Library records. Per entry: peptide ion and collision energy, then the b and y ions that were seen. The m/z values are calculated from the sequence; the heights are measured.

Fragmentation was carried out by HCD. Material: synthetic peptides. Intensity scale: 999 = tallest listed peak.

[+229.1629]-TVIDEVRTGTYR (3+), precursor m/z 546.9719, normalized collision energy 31
175.119 150 y1
331.218 50 b1
338.182 10 y2
377.204 10 y6^2
426.738 999 y7^2
430.286 130 b2
491.259 619 y8^2
496.251 70 y4
521.808 70 b7^2
543.370 100 b3
548.773 20 y9^2
597.299 180 y5
600.843 20 b9^2
605.315 30 y10^2
651.367 140 b10^2
654.849 70 y11^2
658.397 609 b4
732.898 250 b11^2
787.440 529 b5
886.508 30 b6

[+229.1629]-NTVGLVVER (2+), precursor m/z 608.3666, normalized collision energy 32
175.119 999 y1
304.162 60 y2
344.213 270 b1
403.230 70 y3
445.261 300 b2
502.298 60 y4
544.329 240 b3
601.351 519 b4
615.382 50 y5
672.404 310 y6
714.435 969 b5
771.472 250 y7
813.503 949 b6
872.520 310 y8
912.572 350 b7
1041.614 450 b8

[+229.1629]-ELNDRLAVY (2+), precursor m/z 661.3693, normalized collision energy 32
182.081 210 y1
281.150 170 y2
359.213 460 b1
429.238 629 b5^2
472.297 260 b2
485.780 170 b6^2
521.298 749 b7^2
570.832 989 b8^2
586.340 280 b3
621.372 999 y5
701.367 999 b4
736.399 100 y6
850.442 180 y7
963.526 599 y8
1041.589 120 b7

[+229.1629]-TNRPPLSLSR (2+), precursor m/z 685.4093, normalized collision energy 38
175.119 729 y1
262.151 110 y2
331.218 110 b1
462.267 210 y4
463.283 80 y8^2
498.295 140 b7^2
554.837 80 b8^2
598.353 320 b9^2
601.362 390 b3
769.457 999 y7
908.552 80 b6

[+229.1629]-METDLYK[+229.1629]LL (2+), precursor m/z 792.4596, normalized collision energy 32
361.211 270 b1
490.253 330 b2
591.301 90 b3
602.444 200 y3
670.370 869 b7^2
706.328 689 b4
726.912 999 b8^2
765.507 180 y4
819.412 190 b5
878.591 430 y5
982.475 170 b6
993.618 70 y6
1094.666 140 y7
1223.708 150 y8

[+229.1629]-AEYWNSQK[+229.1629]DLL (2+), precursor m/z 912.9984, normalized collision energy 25
301.207 80 b1
430.250 180 b2
593.313 120 b3
717.471 40 y4
733.396 150 b8^2
779.393 70 b4
790.909 999 b9^2
845.529 40 y5
847.451 509 b10^2
893.435 50 b5
932.561 50 y6
1046.604 70 y7
1232.684 40 y8
1395.747 20 y9
1524.790 20 y10

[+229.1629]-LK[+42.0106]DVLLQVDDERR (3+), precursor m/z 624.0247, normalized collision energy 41
166.114 240 y2^2
175.119 380 y1
230.635 270 y3^2
257.184 40 b2^2
288.148 170 y4^2
314.697 120 b3^2
331.220 80 y2
343.254 100 b1
345.662 20 y5^2
364.231 20 b4^2
395.196 40 y6^2
459.225 30 y7^2
460.263 90 y3
513.360 110 b2
515.767 40 y8^2
572.309 30 y9^2
575.290 60 y4
621.844 80 y10^2
628.387 999 b3
679.357 20 y11^2
690.317 20 y5
727.455 549 b4
764.410 20 y12^2
789.385 30 y6
840.539 360 b5
848.478 20 b12^2
917.444 20 y7
953.623 80 b6
1030.528 10 y8
1081.682 20 b7

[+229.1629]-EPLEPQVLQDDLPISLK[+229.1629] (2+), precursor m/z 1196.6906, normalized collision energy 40
359.213 999 b1
376.276 539 y1
456.266 280 b2
489.360 230 y2
569.350 370 b3
576.392 599 y3
689.476 60 y4
698.392 869 b4
786.529 939 y5
795.445 50 b5
899.613 330 y6
923.504 250 b6
1014.640 160 y7
1022.572 170 b7
1129.667 100 y8
1135.656 80 b8
1257.725 80 y9
1263.715 30 b9
1370.809 100 y10
1378.742 30 b10
1469.878 40 y11
1493.769 110 b11
1606.853 30 b12
1694.989 60 y13